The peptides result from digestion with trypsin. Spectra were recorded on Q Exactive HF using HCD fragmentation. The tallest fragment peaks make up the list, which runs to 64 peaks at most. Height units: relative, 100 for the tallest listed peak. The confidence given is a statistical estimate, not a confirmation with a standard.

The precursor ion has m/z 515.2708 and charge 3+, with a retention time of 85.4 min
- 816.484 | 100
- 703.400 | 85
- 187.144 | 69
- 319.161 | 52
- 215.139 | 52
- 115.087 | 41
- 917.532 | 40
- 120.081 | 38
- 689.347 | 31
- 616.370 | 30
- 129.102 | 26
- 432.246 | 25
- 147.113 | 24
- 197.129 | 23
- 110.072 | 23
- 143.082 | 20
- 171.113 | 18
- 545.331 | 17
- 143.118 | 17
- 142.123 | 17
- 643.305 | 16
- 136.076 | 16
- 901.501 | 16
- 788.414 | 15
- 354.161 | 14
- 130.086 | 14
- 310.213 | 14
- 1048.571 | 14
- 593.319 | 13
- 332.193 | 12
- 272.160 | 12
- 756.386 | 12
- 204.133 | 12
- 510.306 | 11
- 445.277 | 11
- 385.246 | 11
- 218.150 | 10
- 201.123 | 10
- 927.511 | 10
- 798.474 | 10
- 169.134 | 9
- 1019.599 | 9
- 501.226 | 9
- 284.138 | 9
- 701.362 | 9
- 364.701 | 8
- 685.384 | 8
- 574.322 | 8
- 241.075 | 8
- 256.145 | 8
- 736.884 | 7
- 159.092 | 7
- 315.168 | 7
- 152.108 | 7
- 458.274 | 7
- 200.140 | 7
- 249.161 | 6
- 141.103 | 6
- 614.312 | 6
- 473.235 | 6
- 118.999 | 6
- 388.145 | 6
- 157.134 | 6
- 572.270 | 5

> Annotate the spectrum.
m/z 147.113: y1 +K
m/z 218.150: y2 +A
m/z 332.193: y3 +N
m/z 445.277: y4 +L
m/z 574.322: y5 +E
m/z 689.347: y6 +D
m/z 788.414: y7 +V
m/z 901.501: y8 +I
m/z 1048.571: y9 +F
m/z 593.319: y10++ +H
m/z 701.362: y12++ +LC
m/z 736.884: y13++ +A
m/z 143.082: b2 +AA
m/z 643.305: b6
m/z 756.386: b7 +I
m/z 129.102: y1-H2O
m/z 130.086: y1-NH3
m/z 200.140: y2-H2O
m/z 201.123: y2-NH3
m/z 315.168: y3-NH3
m/z 115.087: a2
m/z 354.161: internal-LCH
m/z 388.145: internal-CHF
m/z 501.226: internal-LCHF
m/z 110.072: imm(H)
m/z 120.081: imm(F)

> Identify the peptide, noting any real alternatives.
AALCHFIVDELNAK
Posterior probability: 99%
Not ruled out: none close
Likely also present: LTLSALLDGK (2+), giving y2 204.133, b2 215.139, y3 319.161, y4 432.246, y5 545.331, y6 616.370, y7 703.400, y8 816.484, y9 917.532